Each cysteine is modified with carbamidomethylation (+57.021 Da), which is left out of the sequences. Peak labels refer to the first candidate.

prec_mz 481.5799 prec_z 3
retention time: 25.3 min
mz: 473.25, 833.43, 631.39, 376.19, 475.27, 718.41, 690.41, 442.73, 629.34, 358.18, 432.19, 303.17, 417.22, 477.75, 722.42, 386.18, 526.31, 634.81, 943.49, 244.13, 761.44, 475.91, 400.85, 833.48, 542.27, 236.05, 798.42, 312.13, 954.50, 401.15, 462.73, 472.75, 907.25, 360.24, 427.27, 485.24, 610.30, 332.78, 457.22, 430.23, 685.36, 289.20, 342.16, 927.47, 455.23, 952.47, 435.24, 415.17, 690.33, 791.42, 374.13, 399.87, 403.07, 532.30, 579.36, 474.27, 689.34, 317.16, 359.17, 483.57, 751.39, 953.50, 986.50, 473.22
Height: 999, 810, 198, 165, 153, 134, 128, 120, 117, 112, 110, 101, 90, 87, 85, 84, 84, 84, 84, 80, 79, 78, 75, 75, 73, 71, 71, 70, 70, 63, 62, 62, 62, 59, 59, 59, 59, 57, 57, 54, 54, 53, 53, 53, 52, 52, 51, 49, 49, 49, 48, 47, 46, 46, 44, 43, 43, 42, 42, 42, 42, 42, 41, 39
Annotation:
376.19  y_4
473.25  y_5
610.30  y_6
718.41  b_6
833.43  b_7
417.22  b_7++
634.81  b_12++
358.18  y_4-H2O
359.17  y_4-NH3
455.23  y_5-H2O
952.47  b_8-H2O
690.41  a_6
475.91  parent-NH3+++
Suggested sequence: GFRPLFDHPSGGR
Reliability: 85%
Competing matches: none in contention
Modified residues: none
Calculated monoisotopic mass: 1441.7215 Da
Bond coverage: 5 of 12
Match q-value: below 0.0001
Protein: Glyoxalase family protein (CCNA_00157, A0A0H3C5B2)
Residues: 29-41
Species: Caulobacter vibrioides
Precursor neutral mass: 1441.718 Da

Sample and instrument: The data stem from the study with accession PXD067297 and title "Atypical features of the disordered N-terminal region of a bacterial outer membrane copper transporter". The sample is from Caulobacter vibrioides NA1000. The peptides come from proteins digested with trypsin. The instrument in this experiment was timsTOF Pro.